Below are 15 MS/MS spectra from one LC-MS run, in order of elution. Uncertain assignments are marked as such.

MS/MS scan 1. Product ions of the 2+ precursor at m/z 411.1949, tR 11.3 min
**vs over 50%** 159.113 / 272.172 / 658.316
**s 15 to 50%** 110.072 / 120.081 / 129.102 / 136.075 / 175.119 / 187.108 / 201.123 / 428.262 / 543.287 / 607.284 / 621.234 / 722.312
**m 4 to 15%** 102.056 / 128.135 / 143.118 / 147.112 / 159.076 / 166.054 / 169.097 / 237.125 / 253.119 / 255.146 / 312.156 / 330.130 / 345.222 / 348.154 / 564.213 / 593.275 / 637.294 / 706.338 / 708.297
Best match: VDDM(ox)AVR, 0.99
Observed mass: 820.375 Da
Order not shown by the fragments: A5-V6
Assigned peaks: 175.119 y1, 345.222 y3, 607.284 y5, 722.312 y6, 330.130 b3, 428.262 y4-CH4SO, 543.287 y5-CH4SO, 658.316 y6-CH4SO, 187.108 a2

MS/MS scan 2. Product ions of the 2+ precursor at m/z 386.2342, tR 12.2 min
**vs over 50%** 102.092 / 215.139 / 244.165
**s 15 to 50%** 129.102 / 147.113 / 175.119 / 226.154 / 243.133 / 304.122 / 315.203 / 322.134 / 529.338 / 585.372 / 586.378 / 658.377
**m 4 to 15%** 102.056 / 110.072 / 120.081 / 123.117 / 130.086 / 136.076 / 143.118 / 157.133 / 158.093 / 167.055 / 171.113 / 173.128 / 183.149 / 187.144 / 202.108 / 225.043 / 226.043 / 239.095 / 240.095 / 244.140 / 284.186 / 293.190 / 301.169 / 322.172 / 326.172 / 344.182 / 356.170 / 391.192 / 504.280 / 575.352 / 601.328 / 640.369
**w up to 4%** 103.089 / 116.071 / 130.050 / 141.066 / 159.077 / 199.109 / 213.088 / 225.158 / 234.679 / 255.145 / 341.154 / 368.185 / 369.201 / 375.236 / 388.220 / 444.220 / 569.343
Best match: IETIAPK, 0.99
Observed mass: 770.454 Da
Order not shown by the fragments: none
Assigned peaks: 147.113 y1, 244.165 y2, 315.203 y3, 529.338 y5, 658.377 y6, 243.133 b2, 344.182 b3, 129.102 y1-H2O, 130.086 y1-NH3, 226.154 y2-H2O, 640.369 y6-H2O, 326.172 b3-H2O, 215.139 a2, 102.056 Imm-E

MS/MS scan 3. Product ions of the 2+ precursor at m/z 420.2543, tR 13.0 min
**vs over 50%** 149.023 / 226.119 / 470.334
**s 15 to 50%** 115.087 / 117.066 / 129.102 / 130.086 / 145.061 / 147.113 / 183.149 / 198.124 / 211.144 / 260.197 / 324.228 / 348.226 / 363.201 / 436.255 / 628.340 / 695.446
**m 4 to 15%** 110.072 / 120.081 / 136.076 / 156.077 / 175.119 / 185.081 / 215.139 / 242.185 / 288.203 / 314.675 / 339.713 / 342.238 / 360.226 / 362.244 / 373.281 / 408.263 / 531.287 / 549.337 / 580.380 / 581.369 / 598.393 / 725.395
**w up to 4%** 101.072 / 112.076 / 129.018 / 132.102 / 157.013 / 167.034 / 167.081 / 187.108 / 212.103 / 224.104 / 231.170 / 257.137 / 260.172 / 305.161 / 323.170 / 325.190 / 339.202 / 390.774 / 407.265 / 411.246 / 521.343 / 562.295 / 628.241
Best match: GSPQPLLK, 0.99
From protein: Probable beta-glucosidase A (bglA, Q4WJJ3)
Observed mass: 838.494 Da
Order not shown by the fragments: G1-S2
Assigned peaks: 147.113 y1, 260.197 y2, 373.281 y3, 470.334 y4, 598.393 y5, 695.446 y6, 348.226 y6^2, 145.061 b2, 129.102 y1-H2O, 130.086 y1-NH3, 242.185 y2-H2O, 581.369 y5-NH3, 339.713 y6-NH3^2, 224.104 b3-H2O, 562.295 b6-H2O, 117.066 a2, 411.246 prec-H2O^2, 323.170 internal PQP, 324.228 internal PLL, 339.202 internal QPL, 436.255 internal PQPL, 549.337 internal PQPLL, 101.072 Imm-Q

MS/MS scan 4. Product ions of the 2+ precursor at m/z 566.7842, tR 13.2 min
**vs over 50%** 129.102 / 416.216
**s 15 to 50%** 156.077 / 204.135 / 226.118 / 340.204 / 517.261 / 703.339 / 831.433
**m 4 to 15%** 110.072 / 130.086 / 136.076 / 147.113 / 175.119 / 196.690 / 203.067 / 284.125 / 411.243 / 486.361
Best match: DSVKWTPDGK, 0.99
From protein: Dipeptidyl-peptidase 5 (AFUA_2G09030, P0C959)
Observed mass: 1131.554 Da
Order not shown by the fragments: D1-S2, P7-D8
Assigned peaks: 147.113 y1, 204.135 y2, 416.216 y4, 517.261 y5, 703.339 y6, 831.433 y7, 203.067 b2, 129.102 y1-H2O, 130.086 y1-NH3, 284.125 b3-H2O

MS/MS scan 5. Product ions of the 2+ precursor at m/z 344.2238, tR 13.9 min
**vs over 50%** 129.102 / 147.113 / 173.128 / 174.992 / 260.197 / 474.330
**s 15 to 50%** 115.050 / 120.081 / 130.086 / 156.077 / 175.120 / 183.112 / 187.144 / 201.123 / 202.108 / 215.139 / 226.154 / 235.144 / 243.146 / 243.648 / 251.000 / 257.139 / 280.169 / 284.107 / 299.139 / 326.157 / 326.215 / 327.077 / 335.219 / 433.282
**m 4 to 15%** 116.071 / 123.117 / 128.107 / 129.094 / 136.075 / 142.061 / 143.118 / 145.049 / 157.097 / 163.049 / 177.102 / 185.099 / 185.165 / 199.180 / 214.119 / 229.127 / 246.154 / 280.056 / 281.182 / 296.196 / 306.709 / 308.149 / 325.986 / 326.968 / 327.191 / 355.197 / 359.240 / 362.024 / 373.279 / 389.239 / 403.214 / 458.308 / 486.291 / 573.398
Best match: GGVTLIK, 0.98
Observed mass: 686.433 Da
Order not shown by the fragments: none
Assigned peaks: 147.113 y1, 260.197 y2, 373.279 y3, 474.330 y4, 573.398 y5, 115.050 b2, 214.119 b3, 129.102 y1-H2O, 130.086 y1-NH3, 306.709 y6-H2O^2, 335.219 prec-H2O^2

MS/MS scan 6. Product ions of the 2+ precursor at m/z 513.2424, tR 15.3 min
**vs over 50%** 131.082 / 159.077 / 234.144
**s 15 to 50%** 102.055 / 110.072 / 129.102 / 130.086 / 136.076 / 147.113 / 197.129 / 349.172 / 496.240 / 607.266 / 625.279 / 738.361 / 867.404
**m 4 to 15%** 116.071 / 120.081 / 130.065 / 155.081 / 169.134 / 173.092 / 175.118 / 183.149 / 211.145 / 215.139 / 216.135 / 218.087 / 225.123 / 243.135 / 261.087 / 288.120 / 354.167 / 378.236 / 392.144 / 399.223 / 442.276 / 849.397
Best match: SAEIEFDSK, 0.99
From protein: GPI anchored protein, putative (AFUA_4G09600, Q4WPK6)
Observed mass: 1024.470 Da
Order not shown by the fragments: S1-A2
Assigned peaks: 147.113 y1, 234.144 y2, 349.172 y3, 496.240 y4, 625.279 y5, 738.361 y6, 867.404 y7, 159.077 b2, 288.120 b3, 129.102 y1-H2O, 130.086 y1-NH3, 216.135 y2-H2O, 607.266 y5-H2O, 849.397 y7-H2O, 131.082 a2, 215.139 internal EI-CO, 225.123 internal EI-H2O, 243.135 internal EI, 392.144 internal EFD, 102.055 Imm-E, 120.081 Imm-F

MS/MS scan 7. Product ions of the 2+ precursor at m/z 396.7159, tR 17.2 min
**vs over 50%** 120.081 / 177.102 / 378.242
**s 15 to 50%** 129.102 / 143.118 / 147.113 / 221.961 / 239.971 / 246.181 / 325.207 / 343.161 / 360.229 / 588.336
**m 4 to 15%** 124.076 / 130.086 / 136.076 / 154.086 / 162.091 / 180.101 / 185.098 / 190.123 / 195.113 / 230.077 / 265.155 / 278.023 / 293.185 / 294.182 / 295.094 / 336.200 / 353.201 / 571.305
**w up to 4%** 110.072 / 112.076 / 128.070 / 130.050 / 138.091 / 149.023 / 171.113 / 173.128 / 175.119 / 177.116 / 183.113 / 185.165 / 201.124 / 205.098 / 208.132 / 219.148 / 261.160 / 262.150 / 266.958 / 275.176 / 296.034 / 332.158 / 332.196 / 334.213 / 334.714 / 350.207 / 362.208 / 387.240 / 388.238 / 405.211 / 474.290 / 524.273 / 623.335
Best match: GFNDIVK, 0.45
Observed mass: 791.417 Da
Assigned peaks: 147.113 y1, 246.181 y2, 474.290 y4, 588.336 y5, 205.098 b2, 129.102 y1-H2O, 130.086 y1-NH3, 571.305 y5-NH3, 177.102 a2, 343.161 internal NDI, 120.081 Imm-F

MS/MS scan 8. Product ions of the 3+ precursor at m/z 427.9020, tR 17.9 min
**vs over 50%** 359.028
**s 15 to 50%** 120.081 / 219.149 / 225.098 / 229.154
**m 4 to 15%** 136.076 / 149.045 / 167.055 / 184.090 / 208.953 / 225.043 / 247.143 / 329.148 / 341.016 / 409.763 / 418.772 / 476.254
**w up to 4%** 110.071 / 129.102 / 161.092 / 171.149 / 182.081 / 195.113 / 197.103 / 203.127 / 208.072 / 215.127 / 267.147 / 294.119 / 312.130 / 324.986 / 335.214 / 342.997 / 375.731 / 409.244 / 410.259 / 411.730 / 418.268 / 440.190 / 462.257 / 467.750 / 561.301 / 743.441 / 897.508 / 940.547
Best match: SHSQIIREIGAA, 0.90
From protein: Probable beta-glucosidase A (bglA, Q4WJJ3)
Observed mass: 1280.684 Da
Order not shown by the fragments: S1-H2, I5-R7, I9-G10
Assigned peaks: 161.092 y2, 225.098 b2, 312.130 b3, 440.190 b4, 411.730 b7^2, 476.254 b8^2, 561.301 b10^2, 294.119 b3-H2O, 197.103 a2, 110.071 Imm-H

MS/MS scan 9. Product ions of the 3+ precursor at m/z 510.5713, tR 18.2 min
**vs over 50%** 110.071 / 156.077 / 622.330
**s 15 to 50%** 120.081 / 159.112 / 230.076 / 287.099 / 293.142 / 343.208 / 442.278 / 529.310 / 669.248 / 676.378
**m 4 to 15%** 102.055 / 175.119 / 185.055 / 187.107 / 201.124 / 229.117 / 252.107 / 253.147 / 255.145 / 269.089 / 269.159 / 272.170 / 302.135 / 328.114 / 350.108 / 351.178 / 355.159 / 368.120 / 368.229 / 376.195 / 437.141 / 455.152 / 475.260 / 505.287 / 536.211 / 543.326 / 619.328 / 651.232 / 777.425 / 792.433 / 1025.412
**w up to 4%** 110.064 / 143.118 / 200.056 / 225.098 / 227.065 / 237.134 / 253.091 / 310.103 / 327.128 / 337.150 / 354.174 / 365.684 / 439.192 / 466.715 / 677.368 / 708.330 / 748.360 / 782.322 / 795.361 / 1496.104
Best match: DDHSVDIENHVIH, 0.99
From protein: GPI anchored protein, putative (AFUA_4G09600, Q4WPK6)
Observed mass: 1528.692 Da
Order not shown by the fragments: D1-H3, V5-D6
Assigned peaks: 156.077 y1, 269.159 y2, 368.229 y3, 505.287 y4, 253.147 y4^2, 619.328 y5, 368.120 b3, 455.152 b4, 669.248 b6, 782.322 b7, 1025.412 b9, 365.684 y6-H2O^2, 350.108 b3-H2O, 437.141 b4-H2O, 536.211 b5-H2O, 651.232 b6-H2O, 302.135 internal SVD, 351.178 internal NHV, 439.192 internal DHSV, 102.055 Imm-E, 110.071 Imm-H

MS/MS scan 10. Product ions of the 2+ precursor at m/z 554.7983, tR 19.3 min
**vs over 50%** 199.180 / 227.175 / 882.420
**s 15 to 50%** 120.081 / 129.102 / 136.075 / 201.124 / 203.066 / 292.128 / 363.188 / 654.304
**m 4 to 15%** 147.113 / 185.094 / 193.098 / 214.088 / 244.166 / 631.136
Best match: LLVEYQTDK, 0.99
From protein: Probable alpha/beta-glucosidase agdC (agdC, Q4WRH9)
Observed mass: 1107.582 Da
Order not shown by the fragments: V3-E4, Y5-Q6, T7-D8
Assigned peaks: 147.113 y1, 363.188 y3, 654.304 y5, 882.420 y7, 227.175 b2, 129.102 y1-H2O, 199.180 a2, 292.128 internal YQ, 136.075 Imm-Y

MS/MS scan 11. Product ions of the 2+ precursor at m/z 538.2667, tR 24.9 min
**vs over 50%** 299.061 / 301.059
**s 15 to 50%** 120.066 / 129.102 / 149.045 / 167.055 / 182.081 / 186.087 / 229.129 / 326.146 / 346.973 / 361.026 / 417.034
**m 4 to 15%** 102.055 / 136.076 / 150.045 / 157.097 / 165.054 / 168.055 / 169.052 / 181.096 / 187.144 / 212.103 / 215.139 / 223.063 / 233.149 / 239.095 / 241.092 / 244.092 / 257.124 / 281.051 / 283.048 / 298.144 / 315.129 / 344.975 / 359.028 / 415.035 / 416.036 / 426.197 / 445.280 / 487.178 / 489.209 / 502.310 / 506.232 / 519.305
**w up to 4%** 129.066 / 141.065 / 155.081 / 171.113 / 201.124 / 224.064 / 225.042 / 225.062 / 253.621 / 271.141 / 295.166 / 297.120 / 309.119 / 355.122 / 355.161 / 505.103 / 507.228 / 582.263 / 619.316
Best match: GVNEAGDVTIT, 0.35
Observed mass: 1074.519 Da
Assigned peaks: 120.066 y1, 233.149 y2, 157.097 b2, 271.141 b3, 102.055 y1-H2O, 215.139 y2-H2O, 129.102 a2

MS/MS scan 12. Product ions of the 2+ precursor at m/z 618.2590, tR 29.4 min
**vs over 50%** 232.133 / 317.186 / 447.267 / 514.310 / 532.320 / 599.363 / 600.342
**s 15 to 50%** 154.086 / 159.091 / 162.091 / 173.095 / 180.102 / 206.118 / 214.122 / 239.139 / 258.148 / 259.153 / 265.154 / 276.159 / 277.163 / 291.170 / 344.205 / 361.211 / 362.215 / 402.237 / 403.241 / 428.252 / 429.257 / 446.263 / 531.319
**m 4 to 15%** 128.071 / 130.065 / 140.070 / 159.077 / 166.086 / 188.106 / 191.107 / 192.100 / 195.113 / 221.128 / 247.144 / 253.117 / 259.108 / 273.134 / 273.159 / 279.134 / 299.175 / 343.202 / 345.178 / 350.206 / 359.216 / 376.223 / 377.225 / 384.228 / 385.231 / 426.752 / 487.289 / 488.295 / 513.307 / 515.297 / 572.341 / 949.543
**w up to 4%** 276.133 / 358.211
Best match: DANNQM(ox)GVNWA, 0.30
Observed mass: 1234.503 Da
Assigned peaks: 276.133 y2, 159.077 a2, 159.091 Imm-W

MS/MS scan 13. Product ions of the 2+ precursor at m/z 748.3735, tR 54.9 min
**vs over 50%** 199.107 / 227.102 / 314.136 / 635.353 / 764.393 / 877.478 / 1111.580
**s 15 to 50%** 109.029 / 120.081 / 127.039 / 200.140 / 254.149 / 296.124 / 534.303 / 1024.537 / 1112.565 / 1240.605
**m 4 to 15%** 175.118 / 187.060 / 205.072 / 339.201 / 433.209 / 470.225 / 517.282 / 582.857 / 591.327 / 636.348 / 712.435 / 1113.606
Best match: ASPESFLETPVYR, 0.99
From protein: Laccase abr2 (abr2, E9RBR0)
Observed mass: 1494.732 Da
Order not shown by the fragments: A1-P3, P10-Y12
Assigned peaks: 175.118 y1, 534.303 y4, 635.353 y5, 764.393 y6, 877.478 y7, 1024.537 y8, 1111.580 y9, 1240.605 y10, 517.282 y4-NH3, 199.107 internal TP, 227.102 internal PE, 296.124 internal SPE-H2O, 314.136 internal SPE, 120.081 Imm-F

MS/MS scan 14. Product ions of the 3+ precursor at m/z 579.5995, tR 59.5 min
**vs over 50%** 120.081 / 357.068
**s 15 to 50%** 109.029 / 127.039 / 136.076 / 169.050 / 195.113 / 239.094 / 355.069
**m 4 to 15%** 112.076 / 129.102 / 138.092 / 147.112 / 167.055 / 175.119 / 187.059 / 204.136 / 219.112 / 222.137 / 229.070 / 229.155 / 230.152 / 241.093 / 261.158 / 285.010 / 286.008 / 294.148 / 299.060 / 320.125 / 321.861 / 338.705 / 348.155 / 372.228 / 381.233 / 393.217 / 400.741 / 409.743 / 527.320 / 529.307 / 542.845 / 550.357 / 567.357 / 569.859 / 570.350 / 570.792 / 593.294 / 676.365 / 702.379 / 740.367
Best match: YDNQESFLFAEVM(ox)K, 0.80
Observed mass: 1735.777 Da
Assigned peaks: 147.112 y1, 294.148 y2, 393.217 y3, 593.294 y5, 740.367 y6, 129.102 y1-H2O, 676.365 y6-CH4SO, 348.155 internal FAE, 120.081 Imm-F, 136.076 Imm-Y

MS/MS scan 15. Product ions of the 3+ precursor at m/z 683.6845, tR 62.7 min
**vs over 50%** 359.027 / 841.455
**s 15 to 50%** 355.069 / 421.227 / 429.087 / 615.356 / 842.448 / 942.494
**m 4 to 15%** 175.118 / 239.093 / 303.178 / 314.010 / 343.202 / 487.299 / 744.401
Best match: GSGTANFPYLVTPEQAIQR, 0.90
From protein: Probable beta-glucosidase A (bglA, Q4WJJ3)
Observed mass: 2048.032 Da
Order not shown by the fragments: G1-V11, A16-I17
Assigned peaks: 175.118 y1, 303.178 y2, 487.299 y4, 615.356 y5, 744.401 y6, 841.455 y7, 421.227 y7^2, 942.494 y8

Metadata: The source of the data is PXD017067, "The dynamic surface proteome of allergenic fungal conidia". The study profiles surface-exposed and secreted proteins of allergenic fungal conidia by trypsin shaving, comparing the Aspergillus fumigatus surface proteome across growth temperatures and germination stages, and extends the comparison to Alternaria alternata, Penicillium rubens and Cladosporium herbarum. Live conidia washed in ammonium bicarbonate, shaved with trypsin for 5 min, filtered and dried; secreted proteins purified by C4 SPE and digested. Nano-RSLC C18 reversed-phase, Q Exactive Plus/HF, positive mode, Top10 DDA with HCD. Digestion enzyme: trypsin.